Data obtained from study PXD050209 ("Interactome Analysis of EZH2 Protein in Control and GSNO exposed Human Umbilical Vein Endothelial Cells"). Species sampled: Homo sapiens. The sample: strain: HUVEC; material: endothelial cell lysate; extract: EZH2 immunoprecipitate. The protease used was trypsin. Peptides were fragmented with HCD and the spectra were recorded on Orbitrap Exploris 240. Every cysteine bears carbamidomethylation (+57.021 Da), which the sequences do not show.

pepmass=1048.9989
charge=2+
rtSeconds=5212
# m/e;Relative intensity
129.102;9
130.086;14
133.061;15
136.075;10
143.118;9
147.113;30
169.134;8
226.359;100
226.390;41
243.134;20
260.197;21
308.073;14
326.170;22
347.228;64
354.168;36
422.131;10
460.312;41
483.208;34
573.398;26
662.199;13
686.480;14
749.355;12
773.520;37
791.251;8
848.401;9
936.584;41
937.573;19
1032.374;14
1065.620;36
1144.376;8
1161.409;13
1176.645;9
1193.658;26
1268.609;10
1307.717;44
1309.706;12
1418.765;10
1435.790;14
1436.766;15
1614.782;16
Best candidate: Q(deam)EIECQ(deam)NQEYSLLLSIK (65%); else Q(deam)EIECQNQEYSLLLSIK isolated at M+1 (25%)
Deamidation and a 13C precursor both add about 1 Da.
Source protein: Keratin, type I cytoskeletal 9 (KRT9, P35527)
Labelled peaks for the leading candidate: 129.102 = y1-H2O | 130.086 = y1-NH3 | 136.075 = Y immonium | 147.113 = y1 | 243.134 = internal EI | 260.197 = y2 | 347.228 = y3 | 354.168 = b3-H2O | 460.312 = y4 | 483.208 = b4-H2O | 573.398 = y5 | 686.480 = y6 | 773.520 = y7 | 936.584 = y8 | 1065.620 = y9 | 1176.645 = y10-NH3 | 1193.658 = y10 | 1307.717 = y11 | 1418.765 = y12-H2O | 1436.766 = y12